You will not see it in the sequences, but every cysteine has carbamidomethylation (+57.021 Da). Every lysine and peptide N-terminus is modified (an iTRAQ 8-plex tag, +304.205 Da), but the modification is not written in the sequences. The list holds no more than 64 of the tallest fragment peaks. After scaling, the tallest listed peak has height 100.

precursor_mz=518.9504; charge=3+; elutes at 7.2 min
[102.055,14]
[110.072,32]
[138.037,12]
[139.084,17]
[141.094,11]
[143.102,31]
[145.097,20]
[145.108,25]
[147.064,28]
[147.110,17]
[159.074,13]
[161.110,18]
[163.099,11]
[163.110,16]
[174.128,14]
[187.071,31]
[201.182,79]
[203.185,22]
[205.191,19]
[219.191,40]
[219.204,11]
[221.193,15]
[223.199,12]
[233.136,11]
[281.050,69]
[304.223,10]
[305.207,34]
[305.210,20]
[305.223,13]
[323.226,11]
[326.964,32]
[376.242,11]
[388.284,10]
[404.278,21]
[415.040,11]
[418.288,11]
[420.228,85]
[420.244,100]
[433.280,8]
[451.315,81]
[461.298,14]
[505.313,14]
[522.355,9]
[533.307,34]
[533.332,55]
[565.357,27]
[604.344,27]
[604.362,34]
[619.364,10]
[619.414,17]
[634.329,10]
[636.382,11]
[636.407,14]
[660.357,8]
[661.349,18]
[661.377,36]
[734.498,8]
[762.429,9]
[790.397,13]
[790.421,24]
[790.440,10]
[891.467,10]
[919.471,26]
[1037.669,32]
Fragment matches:
b1: 420.244
y1: 451.315
b2: 533.332
b4: 661.377
b3: 604.362
y2: 565.357
b6: 919.471
b5: 790.421
intact tag: 305.210
immonium E: 102.055
y3: 636.407
a2: 505.313
y3-NH3: 619.364
a6: 891.467
a5: 762.429
Proposed sequence: DLAGEEANK (99%)
Modified residues: only the fixed ones
Formula: C52[13C]14H111N17[15N]2O23
Theoretical neutral mass: 1553.8511 Da
Error: -13.9 ppm
Bonds covered: 8 of 8
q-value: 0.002

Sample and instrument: The specimen is from Arachis hypogaea. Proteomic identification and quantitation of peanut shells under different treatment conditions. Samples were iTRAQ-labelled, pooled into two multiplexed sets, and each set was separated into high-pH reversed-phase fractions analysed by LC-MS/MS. Sample conditions: run type: fraction series; material: shell; extract: high-pH reversed-phase peptide fraction; itraq channels: mixed treatment conditions. Proteins were subjected to digestion with trypsin. The mass spectrometer used for acquisition was TripleTOF 5600.